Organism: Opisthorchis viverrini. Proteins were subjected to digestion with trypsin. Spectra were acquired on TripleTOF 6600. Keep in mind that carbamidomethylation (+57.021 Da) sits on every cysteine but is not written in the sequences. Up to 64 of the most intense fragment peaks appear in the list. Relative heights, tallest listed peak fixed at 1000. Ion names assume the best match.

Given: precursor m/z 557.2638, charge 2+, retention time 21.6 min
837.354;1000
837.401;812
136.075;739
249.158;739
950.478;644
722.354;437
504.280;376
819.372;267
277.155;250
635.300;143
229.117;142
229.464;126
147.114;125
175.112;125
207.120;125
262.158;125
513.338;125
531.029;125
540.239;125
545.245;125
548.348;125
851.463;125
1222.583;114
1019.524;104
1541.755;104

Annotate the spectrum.
175.112: y1
262.158: y2
504.280: y4
635.300: y5
722.354: y6
837.354: y7
950.478: y8
277.155: b2
819.372: y7-H2O
249.158: a2
229.117: LD internal
136.075: immonium Y

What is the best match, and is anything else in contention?
1. YLDSMEISR - 99%

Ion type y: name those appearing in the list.
y1, y2, y4, y5, y6, y7 and y8.

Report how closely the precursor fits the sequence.
Calculated m/z 557.2659 implies an error of -3.7 ppm.

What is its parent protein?
CWH43-like N-terminal domain-containing protein (T265_03529, A0A075A2Y1), residues 245 to 253.